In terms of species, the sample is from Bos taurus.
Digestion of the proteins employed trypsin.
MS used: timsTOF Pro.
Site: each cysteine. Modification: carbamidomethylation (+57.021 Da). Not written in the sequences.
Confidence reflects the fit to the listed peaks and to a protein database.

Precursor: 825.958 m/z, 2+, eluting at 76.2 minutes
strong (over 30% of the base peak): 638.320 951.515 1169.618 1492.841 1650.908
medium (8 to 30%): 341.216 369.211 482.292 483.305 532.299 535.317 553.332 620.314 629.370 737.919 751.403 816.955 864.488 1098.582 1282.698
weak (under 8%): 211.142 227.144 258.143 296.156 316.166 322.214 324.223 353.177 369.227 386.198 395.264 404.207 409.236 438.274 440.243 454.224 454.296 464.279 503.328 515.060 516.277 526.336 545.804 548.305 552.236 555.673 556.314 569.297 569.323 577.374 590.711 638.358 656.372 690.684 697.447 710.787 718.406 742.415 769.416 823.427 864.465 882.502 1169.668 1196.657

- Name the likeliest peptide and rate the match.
  GTPLIAFSLLPHEQK
Estimated probability: 0.99
Competing matches: -

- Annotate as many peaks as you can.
  404.21 y3
638.32 y5
751.40 y6
864.49 y7
951.52 y8
1098.58 y9
1169.62 y10
1282.70 y11
1492.84 y13
369.21 b4
482.29 b5
553.33 b6
258.14 y2-NH3
386.20 y3-H2O
620.31 y5-H2O
737.92 y13-H2O^2
464.28 b5-H2O
535.32 b6-H2O
769.42 b8-H2O
882.50 b9-H2O
341.22 a4
454.30 a5
816.96 prec-H2O^2
1650.91 prec
211.14 internal PL
324.22 internal PLI
395.26 internal PLIA

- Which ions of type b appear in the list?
  b4, b5 and b6.